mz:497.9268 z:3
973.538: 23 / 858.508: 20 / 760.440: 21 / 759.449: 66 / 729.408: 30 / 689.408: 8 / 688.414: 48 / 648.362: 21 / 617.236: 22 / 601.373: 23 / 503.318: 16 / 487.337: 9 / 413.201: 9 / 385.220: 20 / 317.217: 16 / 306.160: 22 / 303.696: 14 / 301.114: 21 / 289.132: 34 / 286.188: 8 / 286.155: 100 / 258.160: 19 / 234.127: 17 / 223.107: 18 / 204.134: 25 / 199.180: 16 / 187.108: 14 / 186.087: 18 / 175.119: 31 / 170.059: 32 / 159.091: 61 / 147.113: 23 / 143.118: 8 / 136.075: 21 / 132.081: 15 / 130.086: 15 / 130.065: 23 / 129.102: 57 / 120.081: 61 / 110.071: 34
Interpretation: WFGQDVASNAIKR
Probability: 0.99
PTMs: none
Formula: C67H102N20O19
Calculated monoisotopic mass: 1490.7630 Da
Cleavages seen: 7 of 12
Protein: Amino acid ABC transporter substrate-binding protein (IGS65_002410, A0AAX1K3R8)
Position in protein: 265-277
Order not shown by the fragments: W1-Q4, A10-K12
Marked peaks:
* 120.081 = F immonium
* 159.091 = W immonium
* 175.119 = y1
* 286.188 = y2-17
* 301.114 = GQD internal
* 306.160 = a2
* 487.337 = y4
* 601.373 = y5
* 617.236 = b5-17
* 688.414 = y6
* 759.449 = y7
* 858.508 = y8
* 973.538 = y9

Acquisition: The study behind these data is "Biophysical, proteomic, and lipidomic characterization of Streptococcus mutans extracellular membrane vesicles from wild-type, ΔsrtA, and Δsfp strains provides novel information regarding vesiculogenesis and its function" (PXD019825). Taxonomy: Streptococcus mutans serotype C. Sample conditions: material: cytoplasmic membrane; medium: Terleckyj defined medium; genotype: srtA deletion. Peptides were generated by digestion with trypsin. Instrument of acquisition: Q Exactive HF.